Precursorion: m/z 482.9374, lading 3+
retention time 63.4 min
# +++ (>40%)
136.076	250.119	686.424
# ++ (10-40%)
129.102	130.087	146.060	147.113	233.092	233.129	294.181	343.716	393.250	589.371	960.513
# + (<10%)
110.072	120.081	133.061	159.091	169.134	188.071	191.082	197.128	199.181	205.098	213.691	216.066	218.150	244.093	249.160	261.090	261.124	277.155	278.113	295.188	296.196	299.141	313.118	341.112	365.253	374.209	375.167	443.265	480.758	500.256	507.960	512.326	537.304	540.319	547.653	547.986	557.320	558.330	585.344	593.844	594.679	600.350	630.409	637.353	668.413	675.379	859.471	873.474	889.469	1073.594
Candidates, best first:
  PYLISGADDRLVK - 0.90
PTMs: none; Molecular formula: C65H107N17O20; Monoisotopic mass: 1445.7878 Da; Mass error: +1.8 ppm; Share of listed intensity explained: 24%; Bond coverage: 6 of 12; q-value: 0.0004; From protein: Coatomer subunit beta' (Copb2, O55029); Residues: 200-212; Measured neutral mass: 1445.790 Da; Order taken from the database: G6-V12
Identified fragments: 129.10 = y1-H2O, 130.09 = y1-NH3, 136.08 = Y immonium, 147.11 = y1, 233.13 = a2, 244.09 = internal GAD, 261.12 = b2, 374.21 = b3, 480.76 = y9^2, 537.30 = y10^2, 593.84 = y11^2, 675.38 = y12^2, 873.47 = y8, 960.51 = y9, 1073.59 = y10

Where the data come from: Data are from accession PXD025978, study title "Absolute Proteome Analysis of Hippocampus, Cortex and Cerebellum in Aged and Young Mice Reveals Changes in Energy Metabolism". This one is from Mus musculus. Conditions of this sample: strain: C57BL/10J; extract: SDS lysate, MED FASP LysC and trypsin digest. Cleaved with trypsin. Instrument: Q Exactive HF; fragmentation: HCD.